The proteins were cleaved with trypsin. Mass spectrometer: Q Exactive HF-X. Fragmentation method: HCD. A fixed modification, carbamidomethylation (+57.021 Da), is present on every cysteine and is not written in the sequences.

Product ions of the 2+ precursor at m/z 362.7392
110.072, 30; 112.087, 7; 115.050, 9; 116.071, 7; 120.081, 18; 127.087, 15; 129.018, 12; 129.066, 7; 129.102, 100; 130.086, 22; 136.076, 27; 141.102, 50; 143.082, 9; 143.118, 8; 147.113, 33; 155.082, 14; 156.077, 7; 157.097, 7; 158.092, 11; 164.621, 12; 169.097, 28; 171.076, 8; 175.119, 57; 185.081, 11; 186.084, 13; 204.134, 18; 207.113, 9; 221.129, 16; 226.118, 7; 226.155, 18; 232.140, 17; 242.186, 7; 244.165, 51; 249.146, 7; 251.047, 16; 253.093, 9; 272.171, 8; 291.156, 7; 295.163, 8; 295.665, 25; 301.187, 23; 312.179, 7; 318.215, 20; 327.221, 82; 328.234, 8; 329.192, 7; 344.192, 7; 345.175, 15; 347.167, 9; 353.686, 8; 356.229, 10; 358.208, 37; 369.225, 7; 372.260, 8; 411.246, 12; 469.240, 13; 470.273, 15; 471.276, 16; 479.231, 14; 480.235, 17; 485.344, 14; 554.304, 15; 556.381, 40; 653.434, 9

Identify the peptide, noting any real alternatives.
- APAIKPK, 0.99

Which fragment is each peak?
  129.102 y1-H2O+
  130.086 y1-NH3+
  141.102 a2+
  147.113 y1+
  169.097 b2+
  226.155 y2-H2O+
  244.165 y2+
  327.221 y6++
  372.260 y3+
  485.344 y4+
  556.381 y5+
  653.434 y6+

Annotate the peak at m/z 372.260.
m/z 372.260: y3+, the last 3 residues (KPK), charge 1+.

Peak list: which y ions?
y1, y2, y3, y4, y5 and y6.

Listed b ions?
b2.

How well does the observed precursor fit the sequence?
We calculate m/z 362.7394, so the error is -0.6 ppm.